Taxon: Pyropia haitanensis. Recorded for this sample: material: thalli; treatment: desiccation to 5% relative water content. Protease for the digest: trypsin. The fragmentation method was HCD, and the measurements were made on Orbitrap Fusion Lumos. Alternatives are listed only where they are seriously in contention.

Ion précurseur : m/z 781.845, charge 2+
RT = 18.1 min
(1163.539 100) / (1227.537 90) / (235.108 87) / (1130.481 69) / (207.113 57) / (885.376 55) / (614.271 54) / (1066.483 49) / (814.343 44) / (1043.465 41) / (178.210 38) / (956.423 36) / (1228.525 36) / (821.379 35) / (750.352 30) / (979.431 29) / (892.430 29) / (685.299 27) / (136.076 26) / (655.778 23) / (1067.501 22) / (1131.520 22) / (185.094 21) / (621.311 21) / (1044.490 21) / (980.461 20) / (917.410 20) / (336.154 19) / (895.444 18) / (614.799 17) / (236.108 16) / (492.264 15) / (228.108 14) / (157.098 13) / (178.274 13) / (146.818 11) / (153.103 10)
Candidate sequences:
1. YATPSSAAEEYM[+15.9949]AR (confidence 99%)
Modified residues: oxidation on M12
Formula: C66H99N17O25S
Observed mass: 1561.675 Da
Peaks accounted for: imm Y (136.076), internal PS-28 (157.098), internal PS (185.094), a2 (207.113), b2 (235.108), b3 (336.154), y11^2 (614.271), y5 (685.299), y6 (814.343), y7-64 (821.379), y7 (885.376), y8 (956.423), y10-64 (1066.483), y10 (1130.481), y11-64 (1163.539), y11 (1227.537)